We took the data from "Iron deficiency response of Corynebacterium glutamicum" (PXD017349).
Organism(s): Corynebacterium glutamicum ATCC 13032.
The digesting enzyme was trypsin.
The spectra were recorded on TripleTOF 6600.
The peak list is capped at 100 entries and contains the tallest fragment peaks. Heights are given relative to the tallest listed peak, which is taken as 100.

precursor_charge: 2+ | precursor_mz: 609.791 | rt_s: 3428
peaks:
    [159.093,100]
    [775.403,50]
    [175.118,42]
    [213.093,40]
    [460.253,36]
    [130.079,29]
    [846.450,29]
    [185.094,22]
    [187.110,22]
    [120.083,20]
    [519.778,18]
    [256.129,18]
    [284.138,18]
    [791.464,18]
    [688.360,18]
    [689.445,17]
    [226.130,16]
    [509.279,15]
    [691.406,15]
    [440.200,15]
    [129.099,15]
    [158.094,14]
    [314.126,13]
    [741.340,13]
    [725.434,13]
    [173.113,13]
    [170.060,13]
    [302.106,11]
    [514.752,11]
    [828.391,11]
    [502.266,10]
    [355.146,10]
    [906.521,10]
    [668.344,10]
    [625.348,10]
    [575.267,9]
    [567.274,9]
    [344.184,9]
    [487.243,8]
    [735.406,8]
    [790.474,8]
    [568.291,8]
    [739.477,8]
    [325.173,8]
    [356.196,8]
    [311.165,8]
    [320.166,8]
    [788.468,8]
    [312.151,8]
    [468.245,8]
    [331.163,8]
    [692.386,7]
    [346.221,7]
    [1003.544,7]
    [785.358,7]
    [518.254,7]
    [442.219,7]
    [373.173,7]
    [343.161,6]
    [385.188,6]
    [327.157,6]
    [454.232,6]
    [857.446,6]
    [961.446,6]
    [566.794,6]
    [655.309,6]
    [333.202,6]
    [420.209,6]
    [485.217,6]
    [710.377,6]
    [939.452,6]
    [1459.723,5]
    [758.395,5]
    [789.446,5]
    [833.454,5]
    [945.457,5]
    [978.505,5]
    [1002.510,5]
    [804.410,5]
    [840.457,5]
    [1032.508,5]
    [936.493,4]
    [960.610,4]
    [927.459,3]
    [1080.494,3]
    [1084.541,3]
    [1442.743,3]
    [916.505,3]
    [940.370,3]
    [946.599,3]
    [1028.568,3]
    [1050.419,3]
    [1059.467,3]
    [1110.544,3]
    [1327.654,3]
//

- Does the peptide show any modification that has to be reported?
  None to report.

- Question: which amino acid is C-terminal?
  Arginine, written R.

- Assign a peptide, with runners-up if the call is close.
  1) ADWASLDDAVR (prob. 0.99)

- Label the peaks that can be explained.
  175.12 is y1, 460.25 is y4, 688.36 is y6, 775.40 is y7, 1032.51 is y9, 158.09 is y1-17, 355.15 is b3-18, 159.09 is immonium W

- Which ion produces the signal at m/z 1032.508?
  m/z: 1032.508 | Ion: y9 | Description: the last 9 residues (WASLDDAVR), charge 1+

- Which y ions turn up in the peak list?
  y1, y4, y6, y7 and y9.